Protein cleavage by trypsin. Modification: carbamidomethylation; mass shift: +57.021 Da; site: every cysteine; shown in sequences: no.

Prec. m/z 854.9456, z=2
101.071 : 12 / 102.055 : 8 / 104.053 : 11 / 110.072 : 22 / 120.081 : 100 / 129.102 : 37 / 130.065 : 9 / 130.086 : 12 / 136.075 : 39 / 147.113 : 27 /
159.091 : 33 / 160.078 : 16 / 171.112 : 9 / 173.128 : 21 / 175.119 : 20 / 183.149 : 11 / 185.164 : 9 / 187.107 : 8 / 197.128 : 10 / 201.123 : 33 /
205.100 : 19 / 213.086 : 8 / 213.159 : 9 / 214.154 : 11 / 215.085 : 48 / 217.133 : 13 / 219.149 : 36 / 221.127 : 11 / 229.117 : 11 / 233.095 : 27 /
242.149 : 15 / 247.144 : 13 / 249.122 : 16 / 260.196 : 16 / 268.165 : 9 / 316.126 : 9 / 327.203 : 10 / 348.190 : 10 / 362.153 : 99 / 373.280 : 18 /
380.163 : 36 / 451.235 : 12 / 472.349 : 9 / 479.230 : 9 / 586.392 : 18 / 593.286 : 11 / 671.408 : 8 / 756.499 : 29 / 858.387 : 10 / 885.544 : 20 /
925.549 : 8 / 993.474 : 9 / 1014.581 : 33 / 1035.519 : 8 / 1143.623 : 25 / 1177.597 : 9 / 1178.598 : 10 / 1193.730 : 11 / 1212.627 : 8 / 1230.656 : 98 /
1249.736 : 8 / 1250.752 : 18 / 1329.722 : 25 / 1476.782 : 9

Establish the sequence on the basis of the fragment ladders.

Precursor m/z 854.9456 at 2+ works out to 1707.877 Da neutral mass.

y ions in order from the C-terminus, measured from water plus a proton (19.018):
y1 147.113: +128.095 = K
y2 260.196: +113.083 = L/I
y3 373.280: +113.084 = L/I
y4 472.349: +99.069 = V
y5 586.392: +114.043 = N
y7 756.499: +170.107 = maybe A + V, or G + L/I; order not shown
y8 885.544: +129.045 = E
y9 1014.581: +129.037 = E
y10 1143.623: +129.042 = E
y11 1230.656: +87.033 = S
y12 1329.722: +99.066 = V
y13 1476.782: +147.060 = F
Last y ion to MH+: 232.10 = maybe M + T; order not shown

Here is the b series, read from the N-terminus and starting from a proton (1.007):
b2 233.095: +232.088 = maybe M + T; order not shown
b3 380.163: +147.068 = F
b4 479.230: +99.067 = V

These singly charged ions give only part of the sequence: {232.088}FVSEEE{170.107}NVLLK. Each L may be isoleucine.

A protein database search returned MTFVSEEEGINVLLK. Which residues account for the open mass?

232.088: MT, 232.088 by calculation
170.107: GI, 170.106 by calculation
Whole peptide: calculated 1707.875 Da, measured 1707.877.

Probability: 0.99
Marked peaks: 147.11 y1; 260.20 y2; 373.28 y3; 472.35 y4; 586.39 y5; 756.50 y7; 885.54 y8; 1014.58 y9; 1143.62 y10; 1230.66 y11; 1329.72 y12; 1476.78 y13; 233.10 b2; 380.16 b3; 479.23 b4; 129.10 y1-H2O; 130.09 y1-NH3; 215.09 b2-H2O; 362.15 b3-H2O; 205.10 a2; 451.24 a4; 171.11 internal GI; 185.16 internal VL-CO; 187.11 internal VS; 213.16 internal VL; 219.15 internal FV-CO; 221.13 internal TF-CO; 247.14 internal FV; 249.12 internal TF; 327.20 internal INV; 348.19 internal TFV; 102.06 Imm-E; 104.05 Imm-M; 120.08 Imm-F